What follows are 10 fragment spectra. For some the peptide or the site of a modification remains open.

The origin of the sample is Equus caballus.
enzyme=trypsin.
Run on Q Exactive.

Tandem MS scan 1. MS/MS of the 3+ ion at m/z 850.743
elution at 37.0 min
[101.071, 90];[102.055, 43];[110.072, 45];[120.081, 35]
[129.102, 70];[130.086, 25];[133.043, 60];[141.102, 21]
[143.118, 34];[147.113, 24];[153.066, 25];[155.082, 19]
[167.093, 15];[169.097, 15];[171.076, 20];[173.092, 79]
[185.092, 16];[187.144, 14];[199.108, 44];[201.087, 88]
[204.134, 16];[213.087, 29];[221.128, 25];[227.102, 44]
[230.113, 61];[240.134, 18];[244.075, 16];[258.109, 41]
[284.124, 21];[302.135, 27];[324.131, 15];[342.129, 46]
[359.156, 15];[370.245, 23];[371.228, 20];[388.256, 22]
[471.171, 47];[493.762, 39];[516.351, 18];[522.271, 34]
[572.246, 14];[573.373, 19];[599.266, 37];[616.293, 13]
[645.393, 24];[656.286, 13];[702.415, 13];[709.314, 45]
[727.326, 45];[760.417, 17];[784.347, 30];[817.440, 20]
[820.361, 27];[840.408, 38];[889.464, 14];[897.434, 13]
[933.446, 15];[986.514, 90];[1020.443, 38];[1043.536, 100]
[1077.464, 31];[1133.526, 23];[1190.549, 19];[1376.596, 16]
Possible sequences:
1. AETFTFHADIC[+57.0215]TLPEDEK[+57.0215]QIK (0.20)
2. AETFTFH[+57.0215]ADIC[+57.0215]TLPEDEKQIK (0.15)
3. AETFTFHADIC[+57.0215]TLPEDE[+57.0215]KQIK (0.10)
4. AETFTFHADIC[+57.0215]TLPED[+57.0215]EKQIK (0.10)
5. other (0.45)
Too few site-determining ions to place the modification firmly.
Peak annotations for the first candidate:
ion	m/z
Imm-Q	101.071
Imm-E	102.055
Imm-H	110.072
Imm-F	120.081
y1-H2O	129.102
y1-NH3	130.086
Imm-C(cam)	133.043
y1	147.113
a2	173.092
b2	201.087
b3-H2O	284.124
b3	302.135
int. HAD	324.131
int. PED	342.129
y3-H2O	370.245
y3-NH3	371.228
y3	388.256
int. PEDE	471.171
y8^2+	522.271
y4	573.373
int. PEDEK[+57.0215]	656.286
y5	702.415
int. PEDEK[+57.0215]Q	784.347
y6	817.440
b9	1020.443
y8	1043.536
b10	1133.526
b12-H2O	1376.596

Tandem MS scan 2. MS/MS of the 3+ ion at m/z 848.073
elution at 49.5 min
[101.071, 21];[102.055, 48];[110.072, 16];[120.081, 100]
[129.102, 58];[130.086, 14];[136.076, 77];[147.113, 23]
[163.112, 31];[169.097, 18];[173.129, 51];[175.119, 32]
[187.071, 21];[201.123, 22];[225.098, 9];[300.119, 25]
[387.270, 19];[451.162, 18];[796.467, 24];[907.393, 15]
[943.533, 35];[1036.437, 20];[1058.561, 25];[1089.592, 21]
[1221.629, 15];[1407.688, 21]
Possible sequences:
1. KNC[+57.0215]DLFEEVGEYDFQN[-17.0265]ALIVR (0.25)
2. KNC[+57.0215]DLFEEVGEYDFQ[-17.0265]NALIVR (0.15)
3. other (0.60)
Too few site-determining ions to place the modification firmly.
Peak annotations for the first candidate:
ion	m/z
Imm-Q	101.071
Imm-E	102.055
Imm-F	120.081
Imm-Y	136.076
y1	175.119
int. GE	187.071
y3	387.270
y7	796.467
b7	907.393
y8	943.533
b8	1036.437
y9	1058.561
y10	1221.629
y12	1407.688

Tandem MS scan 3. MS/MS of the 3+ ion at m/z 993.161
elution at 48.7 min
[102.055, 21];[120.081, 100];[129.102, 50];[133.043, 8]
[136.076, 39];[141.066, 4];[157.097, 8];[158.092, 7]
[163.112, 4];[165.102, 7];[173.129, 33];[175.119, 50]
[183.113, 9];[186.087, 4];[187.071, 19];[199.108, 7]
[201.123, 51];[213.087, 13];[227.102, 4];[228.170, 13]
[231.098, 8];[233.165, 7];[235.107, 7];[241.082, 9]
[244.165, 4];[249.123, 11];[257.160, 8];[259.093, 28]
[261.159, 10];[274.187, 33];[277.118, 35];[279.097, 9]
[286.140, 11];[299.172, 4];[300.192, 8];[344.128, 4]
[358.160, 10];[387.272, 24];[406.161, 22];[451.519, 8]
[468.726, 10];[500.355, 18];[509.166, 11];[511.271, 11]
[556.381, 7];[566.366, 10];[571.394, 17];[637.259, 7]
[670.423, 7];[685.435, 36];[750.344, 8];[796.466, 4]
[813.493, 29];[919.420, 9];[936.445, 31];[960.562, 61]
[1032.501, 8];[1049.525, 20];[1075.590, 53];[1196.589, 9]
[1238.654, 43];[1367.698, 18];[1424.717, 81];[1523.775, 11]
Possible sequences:
1. SLVKKNC[+47.9847]DLFEEVGEYDFQNALIVR (0.80)
2. other (0.20)
Peak annotations:
ion	m/z
Imm-E	102.055
Imm-F	120.081
int. VG-CO	129.102
Imm-Y	136.076
int. VG	157.097
y1-NH3	158.092
a2	173.129
y1	175.119
b2-H2O	183.113
int. NA	186.087
int. GE	187.071
b2	201.123
int. VK	228.170
int. EE-CO	231.098
int. LF-CO	233.165
int. EE-H2O	241.082
int. FE-CO	249.123
y2-NH3	257.160
int. EE	259.093
int. LF	261.159
y2	274.187
int. FE	277.118
int. YD	279.097
int. EVG	286.140
int. NAL	299.172
b3	300.192
int. EEV	358.160
y3	387.272
int. FEE	406.161
b8^2+	468.726
y4	500.355
int. KNC[+47.9847]D	509.166
b5	556.381
y5	571.394
b6	670.423
y6	685.435
y7-NH3	796.466
y7	813.493
b8-NH3	919.420
b8	936.445
y8	960.562
b9-NH3	1032.501
b9	1049.525
y9	1075.590
b10	1196.589
y10	1238.654
y11	1367.698
y12	1424.717
y13	1523.775

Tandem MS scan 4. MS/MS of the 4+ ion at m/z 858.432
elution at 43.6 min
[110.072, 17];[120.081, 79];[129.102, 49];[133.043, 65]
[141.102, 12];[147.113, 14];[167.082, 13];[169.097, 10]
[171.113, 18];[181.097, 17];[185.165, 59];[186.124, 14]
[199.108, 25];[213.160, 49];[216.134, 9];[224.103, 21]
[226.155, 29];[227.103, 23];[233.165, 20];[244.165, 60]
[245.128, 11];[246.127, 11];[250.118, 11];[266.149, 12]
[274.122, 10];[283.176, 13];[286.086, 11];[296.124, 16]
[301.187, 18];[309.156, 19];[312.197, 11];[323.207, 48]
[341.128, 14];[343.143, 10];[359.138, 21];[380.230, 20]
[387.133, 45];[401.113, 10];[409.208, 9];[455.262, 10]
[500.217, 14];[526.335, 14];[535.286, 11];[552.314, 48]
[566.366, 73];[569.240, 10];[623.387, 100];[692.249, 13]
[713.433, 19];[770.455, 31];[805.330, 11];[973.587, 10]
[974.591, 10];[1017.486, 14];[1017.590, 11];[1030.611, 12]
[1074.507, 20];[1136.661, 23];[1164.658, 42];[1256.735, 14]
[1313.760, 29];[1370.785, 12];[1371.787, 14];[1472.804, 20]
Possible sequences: no confident match

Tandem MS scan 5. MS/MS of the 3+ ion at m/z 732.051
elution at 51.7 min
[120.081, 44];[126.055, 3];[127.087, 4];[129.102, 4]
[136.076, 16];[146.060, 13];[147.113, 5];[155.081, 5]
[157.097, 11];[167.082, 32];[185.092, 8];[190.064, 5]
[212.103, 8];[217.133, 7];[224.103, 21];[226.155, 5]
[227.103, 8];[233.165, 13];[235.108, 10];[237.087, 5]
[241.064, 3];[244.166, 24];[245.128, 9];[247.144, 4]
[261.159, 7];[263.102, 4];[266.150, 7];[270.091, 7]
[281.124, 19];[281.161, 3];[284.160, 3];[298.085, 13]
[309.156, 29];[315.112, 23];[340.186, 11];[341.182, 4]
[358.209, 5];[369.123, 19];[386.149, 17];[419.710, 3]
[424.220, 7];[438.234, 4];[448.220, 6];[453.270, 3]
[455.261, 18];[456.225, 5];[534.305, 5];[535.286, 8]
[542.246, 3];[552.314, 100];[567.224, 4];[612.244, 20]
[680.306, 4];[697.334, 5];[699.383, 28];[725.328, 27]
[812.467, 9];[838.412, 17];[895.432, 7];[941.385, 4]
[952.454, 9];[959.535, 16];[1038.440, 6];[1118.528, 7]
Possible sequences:
1. [+57.0215]-C[+57.0215]PAPELLGGPSVFIFPPNPK (0.70)
2. other (0.30)
Peak annotations:
ion	m/z
Imm-F	120.081
int. GP-CO	127.087
y1-H2O	129.102
y1	147.113
int. GP	155.081
int. PS-CO	157.097
int. PS-H2O	167.082
int. PS	185.092
a1	190.064
int. PN	212.103
int. FP-CO	217.133
y2-H2O	226.155
int. PE	227.103
int. FI-CO	233.165
y2	244.166
int. FP	245.128
int. VF	247.144
int. FI	261.159
int. PAP	266.150
int. PSV	284.160
int. PPN	309.156
b2	315.112
int. PEL	340.186
y3-NH3	341.182
y3	358.209
b3	386.149
y4-NH3	438.234
int. PELL	453.270
y4	455.261
int. FPPN	456.225
y5-NH3	535.286
y5	552.314
b5	612.244
a6	697.334
y6	699.383
b6	725.328
y7	812.467
b7	838.412
b8	895.432
b9	952.454
y8	959.535
b11-H2O	1118.528

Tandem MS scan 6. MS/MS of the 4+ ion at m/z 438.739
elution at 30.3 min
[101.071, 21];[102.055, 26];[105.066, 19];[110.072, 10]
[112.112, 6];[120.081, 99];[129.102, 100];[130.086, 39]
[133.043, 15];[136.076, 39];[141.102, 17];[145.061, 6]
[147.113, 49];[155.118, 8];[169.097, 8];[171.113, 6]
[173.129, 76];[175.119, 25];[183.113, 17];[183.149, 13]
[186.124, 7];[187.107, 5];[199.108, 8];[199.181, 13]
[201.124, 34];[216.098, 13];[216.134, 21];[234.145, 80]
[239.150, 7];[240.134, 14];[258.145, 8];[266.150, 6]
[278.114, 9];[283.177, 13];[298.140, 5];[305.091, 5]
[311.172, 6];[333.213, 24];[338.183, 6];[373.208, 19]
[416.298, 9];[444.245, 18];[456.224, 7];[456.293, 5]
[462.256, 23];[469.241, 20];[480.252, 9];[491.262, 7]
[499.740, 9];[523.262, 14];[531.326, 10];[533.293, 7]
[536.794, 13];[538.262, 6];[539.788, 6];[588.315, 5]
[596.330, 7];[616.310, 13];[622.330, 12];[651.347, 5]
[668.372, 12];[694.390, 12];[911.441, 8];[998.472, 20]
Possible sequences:
1. [+57.0215]-LSQKFPKADFAEVSK (0.60)
2. other (0.40)
Peak annotations:
ion	m/z
Imm-Q	101.071
Imm-E	102.055
Imm-F	120.081
y1-H2O	129.102
y1-NH3	130.086
y1	147.113
b1	171.113
y2-H2O	216.134
y2	234.145
b2-H2O	240.134
b2	258.145
y3	333.213
y4-H2O	444.245
y4	462.256
int. SQKF	491.262
y5	533.293
b9^2+	536.794

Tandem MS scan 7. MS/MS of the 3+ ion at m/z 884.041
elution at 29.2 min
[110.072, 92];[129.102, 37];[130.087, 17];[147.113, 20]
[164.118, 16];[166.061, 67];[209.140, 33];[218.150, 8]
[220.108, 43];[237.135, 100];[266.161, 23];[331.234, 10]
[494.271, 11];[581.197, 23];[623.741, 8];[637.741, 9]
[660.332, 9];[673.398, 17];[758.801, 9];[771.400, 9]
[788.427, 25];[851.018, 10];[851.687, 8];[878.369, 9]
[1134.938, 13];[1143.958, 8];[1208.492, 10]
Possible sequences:
1. VHKEC[+57.0215]C[+57.0215]HGDLLEC[+57.0215]ADDRADLAK and a calcium ion in place of two protons (+37.947 Da), position not fixed by the fragments (0.40)
2. other (0.60)
Peak annotations:
ion	m/z
Imm-H	110.072
y1-H2O	129.102
y1-NH3	130.087
y1	147.113
a2	209.140
y2	218.150
b2	237.135
int. HK	266.161
y3	331.234
b4	494.271
b9^2+	581.197
b10^2+	637.741
y6	673.398
b12^2+	758.801
y7-NH3	771.400
y7	788.427
y21^3+	851.018
precursor-NH3^3+	878.369
y19-NH3^2+	1134.938

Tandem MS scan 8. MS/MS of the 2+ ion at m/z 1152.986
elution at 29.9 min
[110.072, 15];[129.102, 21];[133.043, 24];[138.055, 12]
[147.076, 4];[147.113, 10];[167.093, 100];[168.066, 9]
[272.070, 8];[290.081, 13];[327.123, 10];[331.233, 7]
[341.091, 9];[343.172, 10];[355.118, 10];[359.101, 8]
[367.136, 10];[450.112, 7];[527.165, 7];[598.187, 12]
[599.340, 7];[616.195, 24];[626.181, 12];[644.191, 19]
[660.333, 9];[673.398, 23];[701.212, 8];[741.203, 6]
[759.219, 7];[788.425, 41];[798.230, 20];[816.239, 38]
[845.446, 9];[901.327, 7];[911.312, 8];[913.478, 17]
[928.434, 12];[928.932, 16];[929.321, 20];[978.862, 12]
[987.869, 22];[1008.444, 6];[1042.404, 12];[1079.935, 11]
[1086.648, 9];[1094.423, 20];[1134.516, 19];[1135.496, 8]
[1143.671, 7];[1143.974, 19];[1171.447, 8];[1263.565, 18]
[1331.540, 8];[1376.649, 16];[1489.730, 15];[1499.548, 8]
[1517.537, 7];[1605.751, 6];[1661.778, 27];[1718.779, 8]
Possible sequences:
1. EC[+57.0215]C[+57.0215]H[+57.0215]GDLLEC[+57.0215]ADDRADLAK (0.75)
2. other (0.25)
Peak annotations:
ion	m/z
Imm-H	110.072
y1-H2O	129.102
Imm-C(cam)	133.043
y1	147.113
b2-H2O	272.070
b2	290.081
int. C[+57.0215]H[+57.0215]-CO	327.123
y3	331.233
int. DRA	343.172
int. C[+57.0215]H[+57.0215]	355.118
int. H[+57.0215]GD	367.136
b3	450.112
int. C[+57.0215]H[+57.0215]GD	527.165
a4	616.195
b4-H2O	626.181
b4	644.191
y6	673.398
b5	701.212
y7	788.425
b6-H2O	798.230
b6	816.239
a7	901.327
b7-H2O	911.312
y16^2+	928.434
y16^2+ isotope	928.932
b7	929.321
b16-H2O^2+	978.862
b16^2+	987.869
y17^2+	1008.444
b8	1042.404
b18^2+	1079.935
y10	1134.516
precursor-H2O^2+	1143.974
b9	1171.447
y11	1263.565
y12	1376.649
y13	1489.730
b12-H2O	1499.548
b12	1517.537
y15	1661.778

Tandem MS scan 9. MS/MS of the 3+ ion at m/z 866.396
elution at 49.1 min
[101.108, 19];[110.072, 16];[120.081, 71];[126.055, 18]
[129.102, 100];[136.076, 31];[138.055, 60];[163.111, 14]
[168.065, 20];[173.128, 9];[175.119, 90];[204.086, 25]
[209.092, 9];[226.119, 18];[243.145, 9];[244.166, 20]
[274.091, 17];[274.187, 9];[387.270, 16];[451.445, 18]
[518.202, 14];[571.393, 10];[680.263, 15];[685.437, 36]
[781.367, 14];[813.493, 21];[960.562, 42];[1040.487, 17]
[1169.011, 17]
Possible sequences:
1. KNC[+57.0215]DLFEEVGEYDFQNALIVR + a calcium ion in place of two protons (+37.947 Da) (site open) (0.90)
Taxon: Equus caballus
Peak annotations:
ion	m/z
a1	101.108
Imm-F	120.081
Imm-Y	136.076
y1	175.119
b2-NH3	226.119
b2	243.145
y2	274.187
y3	387.270
b4	518.202
y5	571.393
b11^2+	680.263
y6	685.437
y13^2+	781.367
y7	813.493
y8	960.562
y17^2+	1040.487
y19-H2O^2+	1169.011

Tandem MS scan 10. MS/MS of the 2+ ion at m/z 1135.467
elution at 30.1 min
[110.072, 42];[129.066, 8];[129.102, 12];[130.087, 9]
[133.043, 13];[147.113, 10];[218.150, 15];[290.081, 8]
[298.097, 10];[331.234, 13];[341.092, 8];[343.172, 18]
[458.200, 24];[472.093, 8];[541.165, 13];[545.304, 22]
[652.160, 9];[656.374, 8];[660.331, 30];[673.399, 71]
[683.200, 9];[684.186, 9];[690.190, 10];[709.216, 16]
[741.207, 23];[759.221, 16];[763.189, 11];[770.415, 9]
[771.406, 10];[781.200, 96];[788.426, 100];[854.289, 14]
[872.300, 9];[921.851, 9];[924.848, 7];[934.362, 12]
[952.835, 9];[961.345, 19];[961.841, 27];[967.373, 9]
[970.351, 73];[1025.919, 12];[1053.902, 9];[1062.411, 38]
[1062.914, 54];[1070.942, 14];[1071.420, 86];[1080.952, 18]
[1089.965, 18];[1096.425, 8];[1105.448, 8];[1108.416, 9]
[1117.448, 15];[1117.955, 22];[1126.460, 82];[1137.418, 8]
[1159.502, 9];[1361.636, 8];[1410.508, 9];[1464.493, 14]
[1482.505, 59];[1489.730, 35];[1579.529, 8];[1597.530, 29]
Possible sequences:
1. EC[+57.0215]C[+57.0215]HGDLLEC[+57.0215]ADDRADLAK with a sodium ion in place of a proton (+21.982 Da); the site is not settled (0.40)
2. other (0.60)
Peak annotations:
ion	m/z
Imm-H	110.072
y1-H2O	129.102
y1-NH3	130.087
Imm-C(cam)	133.043
y1	147.113
y2	218.150
b2	290.081
int. C[+57.0215]H	298.097
y3	331.234
int. DRA	343.172
int. ADDR	458.200
y6-NH3	656.374
y6	673.399
b6-H2O	763.189
y7-H2O	770.415
y7-NH3	771.406
b6	781.200
y7	788.426
b16-H2O^2+	961.345
b16-NH3^2+	961.841
b16^2+	970.351
b18-NH3^2+	1053.902
b18^2+	1062.411
b18^2+ isotope	1062.914
y18^2+	1070.942
precursor-H2O^2+	1126.460
b12-H2O	1464.493
b12	1482.505
y13	1489.730
b13-H2O	1579.529
b13	1597.530